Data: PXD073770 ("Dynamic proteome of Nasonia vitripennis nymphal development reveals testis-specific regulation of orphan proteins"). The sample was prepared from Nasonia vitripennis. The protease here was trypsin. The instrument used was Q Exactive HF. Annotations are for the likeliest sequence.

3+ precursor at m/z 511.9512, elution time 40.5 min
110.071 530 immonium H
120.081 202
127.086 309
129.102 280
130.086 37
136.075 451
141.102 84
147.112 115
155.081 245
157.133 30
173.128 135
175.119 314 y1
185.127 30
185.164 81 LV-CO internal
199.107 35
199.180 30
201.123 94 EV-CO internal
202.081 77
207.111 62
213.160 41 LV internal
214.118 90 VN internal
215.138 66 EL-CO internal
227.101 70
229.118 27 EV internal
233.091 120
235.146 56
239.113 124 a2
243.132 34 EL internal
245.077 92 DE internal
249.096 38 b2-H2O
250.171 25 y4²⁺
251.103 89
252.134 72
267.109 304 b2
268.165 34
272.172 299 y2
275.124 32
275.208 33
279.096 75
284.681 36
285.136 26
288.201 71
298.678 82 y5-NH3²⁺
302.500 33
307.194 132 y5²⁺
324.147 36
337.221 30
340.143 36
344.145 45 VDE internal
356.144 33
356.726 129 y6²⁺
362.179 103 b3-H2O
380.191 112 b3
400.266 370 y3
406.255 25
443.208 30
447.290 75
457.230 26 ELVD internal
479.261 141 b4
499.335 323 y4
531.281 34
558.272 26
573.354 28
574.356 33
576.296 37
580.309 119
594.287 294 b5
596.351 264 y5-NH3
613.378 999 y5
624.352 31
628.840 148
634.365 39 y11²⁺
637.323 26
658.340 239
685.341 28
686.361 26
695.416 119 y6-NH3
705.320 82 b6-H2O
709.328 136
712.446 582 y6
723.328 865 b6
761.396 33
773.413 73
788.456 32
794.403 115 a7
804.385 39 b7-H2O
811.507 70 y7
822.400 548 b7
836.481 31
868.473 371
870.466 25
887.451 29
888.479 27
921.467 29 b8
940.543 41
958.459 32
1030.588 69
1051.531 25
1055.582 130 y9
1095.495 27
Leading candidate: HELVDEVVNVKPR
Match confidence: near certain
Other candidates: nothing close
Mods: none | Formula: C67H112N20O21 | Monoisotopic mass: 1532.8311 Da | Bonds covered: 11 of 12 | Neutral mass: 1532.832 Da | Order taken from the database: H1-E2